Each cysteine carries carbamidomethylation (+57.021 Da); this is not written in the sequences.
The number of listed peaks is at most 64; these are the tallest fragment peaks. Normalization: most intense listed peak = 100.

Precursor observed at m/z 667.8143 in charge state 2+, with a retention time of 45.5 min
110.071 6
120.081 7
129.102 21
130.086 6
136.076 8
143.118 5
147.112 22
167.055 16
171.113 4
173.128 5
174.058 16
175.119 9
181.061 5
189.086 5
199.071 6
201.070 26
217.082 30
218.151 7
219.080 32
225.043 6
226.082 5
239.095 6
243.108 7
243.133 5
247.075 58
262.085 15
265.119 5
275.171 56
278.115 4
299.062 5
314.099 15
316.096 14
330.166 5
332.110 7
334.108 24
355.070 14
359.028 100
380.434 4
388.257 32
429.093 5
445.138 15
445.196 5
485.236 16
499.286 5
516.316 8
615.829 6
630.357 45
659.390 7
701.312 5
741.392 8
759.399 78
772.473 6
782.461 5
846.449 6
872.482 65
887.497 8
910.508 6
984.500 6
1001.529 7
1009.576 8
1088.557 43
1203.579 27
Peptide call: MDSELENQIGAK (prob. 99%)
PTMs: none | Mass error: -3.2 ppm | Cleavages seen: 11 of 11 | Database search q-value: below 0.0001 | Species: Solanum lycopersicum
Fragment ions: 759.399 is y7, 872.482 is y8, 247.075 is b2, 275.171 is y3, 630.357 is y6, 1088.557 is y10, 388.257 is y4, 219.080 is a2, 217.082 is int. SE, 1203.579 is y11, 334.108 is b3, 147.112 is y1, 129.102 is y1-H2O, 485.236 is int. LENQ, 445.138 is b4-H2O, 314.099 is int. DSE-H2O, 316.096 is b3-H2O, 516.316 is y5, 741.392 is y7-H2O, 218.151 is y2, 332.110 is int. DSE, 1001.529 is y9, 243.108 is int. NQ, 984.500 is y9-NH3, 130.086 is y1-NH3, 199.071 is int. SE-H2O, 189.086 is int. SE-CO, 143.118 is int. IG-CO, 499.286 is y5-NH3, 330.166 is int. SEL, 445.196 is int. DSEL, 243.133 is int. EL, 171.113 is int. IG

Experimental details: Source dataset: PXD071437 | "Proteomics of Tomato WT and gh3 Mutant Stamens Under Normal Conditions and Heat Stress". The sample is from Solanum lycopersicum. Conditions of this sample: strain: Micro-Tom; material: stamens from 10 mm floral buds. Digestion of the proteins employed trypsin. MS instrument: Q Exactive.